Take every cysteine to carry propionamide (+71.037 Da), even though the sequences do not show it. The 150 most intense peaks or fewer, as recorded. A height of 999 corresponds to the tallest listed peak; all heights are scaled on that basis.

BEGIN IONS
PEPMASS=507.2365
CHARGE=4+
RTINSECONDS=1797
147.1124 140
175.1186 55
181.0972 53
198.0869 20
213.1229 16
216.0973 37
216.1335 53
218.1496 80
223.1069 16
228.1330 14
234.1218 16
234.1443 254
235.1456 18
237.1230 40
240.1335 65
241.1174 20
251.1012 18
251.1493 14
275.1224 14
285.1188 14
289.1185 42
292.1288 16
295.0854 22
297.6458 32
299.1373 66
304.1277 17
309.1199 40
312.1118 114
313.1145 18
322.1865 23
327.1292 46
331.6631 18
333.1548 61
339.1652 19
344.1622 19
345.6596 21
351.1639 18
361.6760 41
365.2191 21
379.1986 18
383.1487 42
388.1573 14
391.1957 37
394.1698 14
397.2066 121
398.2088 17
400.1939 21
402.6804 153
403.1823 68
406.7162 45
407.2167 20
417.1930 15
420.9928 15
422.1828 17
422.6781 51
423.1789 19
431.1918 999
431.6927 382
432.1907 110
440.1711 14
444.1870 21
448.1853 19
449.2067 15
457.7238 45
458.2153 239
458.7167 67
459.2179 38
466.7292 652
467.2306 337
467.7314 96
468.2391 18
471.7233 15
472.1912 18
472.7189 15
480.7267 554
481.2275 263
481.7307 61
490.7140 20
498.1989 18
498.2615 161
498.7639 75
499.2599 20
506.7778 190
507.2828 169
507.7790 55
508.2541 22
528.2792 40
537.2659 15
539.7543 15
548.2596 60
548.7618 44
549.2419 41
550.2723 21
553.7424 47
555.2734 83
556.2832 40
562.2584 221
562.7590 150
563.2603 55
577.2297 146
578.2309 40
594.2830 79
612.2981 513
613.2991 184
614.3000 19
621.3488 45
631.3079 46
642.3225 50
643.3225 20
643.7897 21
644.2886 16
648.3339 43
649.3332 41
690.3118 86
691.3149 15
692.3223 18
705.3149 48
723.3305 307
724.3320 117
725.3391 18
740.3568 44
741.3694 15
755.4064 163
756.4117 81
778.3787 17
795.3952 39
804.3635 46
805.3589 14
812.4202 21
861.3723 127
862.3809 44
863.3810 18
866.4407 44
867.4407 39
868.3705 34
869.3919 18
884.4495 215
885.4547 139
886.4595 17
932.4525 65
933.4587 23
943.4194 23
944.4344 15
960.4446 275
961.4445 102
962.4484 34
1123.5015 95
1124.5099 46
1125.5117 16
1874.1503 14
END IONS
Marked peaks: 147.1124 = y1 | 234.1443 = y2 | 397.2066 = y3 | 555.2734 = y5 | 612.2981 = y6 | 740.3568 = y7 | 312.1118 = b2 | 383.1487 = b3 | 440.1711 = b4 | 577.2297 = b5 | 289.1185 = b5(2+) | 690.3118 = b6 | 345.6596 = b6(2+) | 804.3635 = b7 | 402.6804 = b7(2+) | 861.3723 = b8 | 431.1918 = b8(2+) | 960.4446 = b9 | 480.7267 = b9(2+) | 1123.5015 = b10 | 562.2584 = b10(2+) | 643.7897 = b11(2+) | 216.1335 = y2-H2O | 379.1986 = y3-H2O | 241.1174 = y4-NH3(2+) | 537.2659 = y5-H2O | 594.2830 = y6-H2O | 297.6458 = y6-H2O(2+) | 723.3305 = y7-NH3 | 361.6760 = y7-H2O(2+) | 394.1698 = b7-NH3(2+) | 422.1828 = b8-H2O(2+) | 422.6781 = b8-NH3(2+) | 943.4194 = b9-NH3 | 471.7233 = b9-H2O(2+) | 553.7424 = b10-NH3(2+) | 932.4525 = a9 | 198.0869 = int. GGT-H2O | 216.0973 = int. GGT | 223.1069 = int. YS-CO | 228.1330 = int. LN | 251.1012 = int. YS | 251.1493 = int. HL | 292.1288 = int. YQ | 403.1823 = int. HAGH | 235.1456 = y2 M+1 | 313.1145 = b2 M+1 | 398.2088 = y3 M+1 | 423.1789 = b8-NH3(2+) M+1 | 431.6927 = b8(2+) M+1 | 432.1907 = b8(2+) M+2 | 481.2275 = b9(2+) M+1 | 481.7307 = b9(2+) M+2 | 562.7590 = b10(2+) M+1 | 563.2603 = b10(2+) M+2 | 578.2309 = b5 M+1 | 613.2991 = y6 M+1 | 614.3000 = y6 M+2 | 644.2886 = b11(2+) M+1 | 691.3149 = b6 M+1 | 724.3320 = y7-NH3 M+1 | 725.3391 = y7-NH3 M+2 | 862.3809 = b8 M+1 | 863.3810 = b8 M+2 | 933.4587 = a9 M+1 | 961.4445 = b9 M+1 | 962.4484 = b9 M+2 | 1124.5099 = b10 M+1 | 1125.5117 = b10 M+2
Matches: {"CHAGHLNGVYYQGGTYSK": 0.99}
Molecular formula: C89H128N26O27S
Calculated monoisotopic mass: 2024.9163 Da
Mass error: +0.3 ppm
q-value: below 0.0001
Protein: Fibrinogen gamma chain (FGG, P02679)
Residues: 365-382
Organism: Homo sapiens
Measured neutral mass: 2024.917 Da
Order not shown by the fragments: C1-H2, G14-T15

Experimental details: The biological material was derived from Homo sapiens. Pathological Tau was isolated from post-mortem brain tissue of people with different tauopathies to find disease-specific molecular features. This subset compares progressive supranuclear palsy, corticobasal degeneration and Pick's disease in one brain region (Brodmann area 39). Sample details: material: brain tissue, Brodmann area 39; extract: sarkosyl-insoluble fraction; clinical group: progressive supranuclear palsy. The digestion used trypsin. Fragmentation was carried out by HCD, with Q Exactive HF as the instrument.